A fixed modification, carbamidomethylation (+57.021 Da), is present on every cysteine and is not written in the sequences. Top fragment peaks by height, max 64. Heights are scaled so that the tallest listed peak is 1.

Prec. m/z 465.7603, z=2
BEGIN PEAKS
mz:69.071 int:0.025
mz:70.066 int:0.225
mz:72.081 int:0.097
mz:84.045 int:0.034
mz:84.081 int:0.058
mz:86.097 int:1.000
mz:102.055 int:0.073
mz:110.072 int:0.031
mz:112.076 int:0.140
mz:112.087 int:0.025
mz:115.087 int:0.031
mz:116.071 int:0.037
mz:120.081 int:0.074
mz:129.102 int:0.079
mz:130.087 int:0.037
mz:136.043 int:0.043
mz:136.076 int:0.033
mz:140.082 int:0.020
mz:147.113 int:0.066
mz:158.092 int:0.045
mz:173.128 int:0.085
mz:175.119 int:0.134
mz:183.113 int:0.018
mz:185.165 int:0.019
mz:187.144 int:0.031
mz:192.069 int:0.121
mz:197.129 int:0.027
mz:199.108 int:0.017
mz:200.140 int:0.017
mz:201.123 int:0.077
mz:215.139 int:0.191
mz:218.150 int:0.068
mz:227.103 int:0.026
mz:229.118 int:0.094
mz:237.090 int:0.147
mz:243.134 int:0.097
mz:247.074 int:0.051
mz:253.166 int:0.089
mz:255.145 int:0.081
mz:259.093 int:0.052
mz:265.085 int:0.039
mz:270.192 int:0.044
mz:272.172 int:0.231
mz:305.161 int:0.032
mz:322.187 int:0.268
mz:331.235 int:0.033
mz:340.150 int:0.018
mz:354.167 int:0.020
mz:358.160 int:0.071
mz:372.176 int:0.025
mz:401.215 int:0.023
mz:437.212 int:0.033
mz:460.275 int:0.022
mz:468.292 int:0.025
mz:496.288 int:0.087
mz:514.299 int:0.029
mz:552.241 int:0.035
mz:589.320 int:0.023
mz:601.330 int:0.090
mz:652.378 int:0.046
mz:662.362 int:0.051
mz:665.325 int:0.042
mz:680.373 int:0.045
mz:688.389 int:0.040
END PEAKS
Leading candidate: LEVEELAK
Conf.: confident
Modified residues: none
Theoretical neutral mass: 929.5070 Da
Mass error: -1.0 ppm
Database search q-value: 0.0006
Order not shown by the fragments: L1-E2
Assigned peaks:
m/z 86.097: Imm-L/I
m/z 215.139: a2+
m/z 72.081: Imm-V
m/z 243.134: b2+
m/z 129.102: y1-H2O+
m/z 201.123: y2-NH3+
m/z 102.055: Imm-E
m/z 358.160: internal-EVE
m/z 218.150: y2+
m/z 147.113: y1+
m/z 84.081: Imm-K-NH3
m/z 688.389: y6+
m/z 130.087: y1-NH3+
m/z 84.045: Imm-E-H2O
m/z 331.235: y3+
m/z 372.176: internal-EEL
m/z 589.320: y5+
m/z 460.275: y4+
m/z 354.167: internal-EEL-H2O
m/z 340.150: internal-EVE-H2O
m/z 200.140: y2-H2O+

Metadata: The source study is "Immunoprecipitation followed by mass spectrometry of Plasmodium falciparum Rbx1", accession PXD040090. The sample originates from Plasmodium falciparum 3D7. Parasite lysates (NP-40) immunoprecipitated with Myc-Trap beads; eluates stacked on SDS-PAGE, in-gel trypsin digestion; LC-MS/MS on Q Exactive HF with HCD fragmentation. Experimental condition: genotype: episomal PfRbx1-myc expression; treatment: Myc-Trap immunoprecipitation; extract: anti-Myc immunoprecipitate eluate. The proteins had been digested by trypsin. Fragmentation: HCD; instrument: Q Exactive HF.